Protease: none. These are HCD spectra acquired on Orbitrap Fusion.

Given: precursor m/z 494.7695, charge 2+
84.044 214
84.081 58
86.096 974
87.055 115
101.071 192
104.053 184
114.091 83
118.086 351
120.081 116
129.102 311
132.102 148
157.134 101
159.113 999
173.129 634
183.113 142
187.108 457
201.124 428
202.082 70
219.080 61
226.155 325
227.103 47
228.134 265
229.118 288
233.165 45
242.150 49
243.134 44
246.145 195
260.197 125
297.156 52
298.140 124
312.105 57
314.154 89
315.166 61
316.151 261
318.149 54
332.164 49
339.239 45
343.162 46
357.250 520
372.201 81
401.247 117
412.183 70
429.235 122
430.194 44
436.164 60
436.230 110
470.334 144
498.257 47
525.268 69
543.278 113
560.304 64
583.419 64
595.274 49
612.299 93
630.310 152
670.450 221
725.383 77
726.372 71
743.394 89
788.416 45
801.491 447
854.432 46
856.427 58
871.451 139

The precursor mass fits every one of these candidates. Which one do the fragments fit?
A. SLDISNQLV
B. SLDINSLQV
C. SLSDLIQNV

Candidate B.

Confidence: firm
Peak assignments:
118.086 y1 +V
246.145 y2 +Q
560.304 y5 +NSL
788.416 y7 +DI
201.124 b2 +SL
316.151 b3 +D
429.235 b4 +I
543.278 b5 +N
630.310 b6 +S
743.394 b7 +L
871.451 b8 +Q
228.134 y2-H2O
229.118 y2-NH3
183.113 b2-H2O
298.140 b3-H2O
525.268 b5-H2O
612.299 b6-H2O
725.383 b7-H2O
726.372 b7-NH3
854.432 b8-NH3
173.129 a2
202.082 int. NS
242.150 int. LQ
297.156 int. INS-H2O
315.166 int. INS
343.162 int. DIN
430.194 int. DINS
84.044 immonium Q-NH3
86.096 immonium L/I
87.055 immonium N
101.071 immonium Q
Apparently also in the isolation window: SVMSILPKI, charge 2, m/z 494.30; its peaks: y1 132.102, b2 187.108, y2 260.197, b3 318.149, y3 357.250, y4 470.334, y5 583.419, y6 670.450, y7 801.491